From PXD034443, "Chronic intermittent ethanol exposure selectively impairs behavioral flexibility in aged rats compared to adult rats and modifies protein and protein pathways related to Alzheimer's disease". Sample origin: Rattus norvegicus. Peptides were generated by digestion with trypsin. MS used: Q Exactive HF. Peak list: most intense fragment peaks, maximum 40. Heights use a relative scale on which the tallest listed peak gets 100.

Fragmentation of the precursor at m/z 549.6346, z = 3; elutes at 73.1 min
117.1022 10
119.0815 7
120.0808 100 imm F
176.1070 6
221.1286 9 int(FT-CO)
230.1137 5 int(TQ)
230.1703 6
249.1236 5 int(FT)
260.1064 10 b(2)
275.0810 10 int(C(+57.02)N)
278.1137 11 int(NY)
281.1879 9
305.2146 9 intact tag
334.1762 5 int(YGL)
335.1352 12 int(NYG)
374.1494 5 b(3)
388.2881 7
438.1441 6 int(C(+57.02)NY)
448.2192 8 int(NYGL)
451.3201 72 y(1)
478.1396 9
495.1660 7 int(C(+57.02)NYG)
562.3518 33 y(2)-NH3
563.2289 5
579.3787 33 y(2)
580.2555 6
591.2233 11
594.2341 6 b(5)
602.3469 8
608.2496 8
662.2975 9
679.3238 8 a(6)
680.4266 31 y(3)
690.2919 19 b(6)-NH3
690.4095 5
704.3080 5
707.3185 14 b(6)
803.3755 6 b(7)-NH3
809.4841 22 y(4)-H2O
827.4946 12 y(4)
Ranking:
1. VC(+57.02)NYGLIFTQK(+304.21) 99%
Explained intensity: 81% | Cleavages seen: 8 of 10 | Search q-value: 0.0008 | Stretches of unproven order: V1-C2, Y4-G5